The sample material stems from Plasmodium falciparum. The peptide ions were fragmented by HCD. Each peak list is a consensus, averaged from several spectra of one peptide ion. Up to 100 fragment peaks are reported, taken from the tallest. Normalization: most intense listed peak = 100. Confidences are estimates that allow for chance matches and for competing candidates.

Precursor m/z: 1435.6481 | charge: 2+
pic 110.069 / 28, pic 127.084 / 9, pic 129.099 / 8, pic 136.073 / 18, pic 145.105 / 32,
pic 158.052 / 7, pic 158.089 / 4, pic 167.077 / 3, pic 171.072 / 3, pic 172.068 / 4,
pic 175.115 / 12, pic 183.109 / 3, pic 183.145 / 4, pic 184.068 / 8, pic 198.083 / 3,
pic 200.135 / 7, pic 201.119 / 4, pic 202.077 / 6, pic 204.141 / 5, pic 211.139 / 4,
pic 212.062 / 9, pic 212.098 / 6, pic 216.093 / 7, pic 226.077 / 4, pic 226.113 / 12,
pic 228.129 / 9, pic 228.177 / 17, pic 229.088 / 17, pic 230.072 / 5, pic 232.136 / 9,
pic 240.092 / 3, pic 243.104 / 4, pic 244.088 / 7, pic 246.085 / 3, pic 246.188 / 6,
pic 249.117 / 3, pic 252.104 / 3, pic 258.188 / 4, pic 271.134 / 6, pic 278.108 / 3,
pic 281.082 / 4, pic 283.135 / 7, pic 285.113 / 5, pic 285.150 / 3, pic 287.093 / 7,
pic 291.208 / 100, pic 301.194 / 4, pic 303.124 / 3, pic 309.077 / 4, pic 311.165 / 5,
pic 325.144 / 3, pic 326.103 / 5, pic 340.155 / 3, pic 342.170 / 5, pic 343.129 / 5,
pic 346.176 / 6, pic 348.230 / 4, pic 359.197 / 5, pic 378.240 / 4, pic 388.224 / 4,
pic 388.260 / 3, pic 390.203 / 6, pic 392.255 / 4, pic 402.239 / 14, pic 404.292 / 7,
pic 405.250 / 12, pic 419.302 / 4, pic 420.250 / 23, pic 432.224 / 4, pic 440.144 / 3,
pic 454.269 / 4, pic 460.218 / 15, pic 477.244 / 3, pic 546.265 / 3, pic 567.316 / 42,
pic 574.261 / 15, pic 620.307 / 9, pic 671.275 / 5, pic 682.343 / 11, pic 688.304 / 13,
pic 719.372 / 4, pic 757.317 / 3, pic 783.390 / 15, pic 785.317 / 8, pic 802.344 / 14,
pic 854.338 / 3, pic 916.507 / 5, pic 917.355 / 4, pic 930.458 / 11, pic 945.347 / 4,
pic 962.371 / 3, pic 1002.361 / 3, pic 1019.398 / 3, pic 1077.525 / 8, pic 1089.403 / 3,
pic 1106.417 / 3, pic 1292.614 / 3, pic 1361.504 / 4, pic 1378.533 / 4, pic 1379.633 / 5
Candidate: [iTRAQ4plex]-SNNNNNC[Carbamidomethyl]GSSANISNTFFTDFEK[iTRAQ4plex]
Estimated confidence: secure, 99%
PTMs: an iTRAQ 4-plex tag on the N-terminus, carbamidomethylation on C7 and an iTRAQ 4-plex tag on K23; Elemental formula: C114[13C]6H180N34[15N]2O44S; Matched intensity: 58%; Order taken from the database: S10-N12, N15-T16
Fragment annotation: tag ion at 145.105, int. IS-H2O at 183.109, int. SN-H2O at 184.068, int. NT-H2O at 198.083, int. NI-CO at 200.135, int. IS at 201.119, int. SN at 202.077, a1 at 204.141, int. NT at 216.093, int. NI at 228.129, int. NN at 229.088, b1 at 232.136, int. TF at 249.117, int. SNT-H2O at 285.113, y1 at 291.208, int. SNT at 303.124, int. NNN at 343.129, b2 at 346.176, y2-H2O at 402.239, y2 at 420.250, a3 at 432.224, b3 at 460.218, a4 at 546.265, y3 at 567.316, b4 at 574.261, b5-NH3 at 671.275, y4 at 682.343, b5 at 688.304, y5 at 783.390, b6-NH3 at 785.317, b6 at 802.344, y6 at 930.458, b7-NH3 at 945.347, b7 at 962.371, b8-NH3 at 1002.361, b8 at 1019.398, y7 at 1077.525, b9-NH3 at 1089.403, b9 at 1106.417, y9 at 1292.614, b12-NH3 at 1361.504, b12 at 1378.533, y10 at 1379.633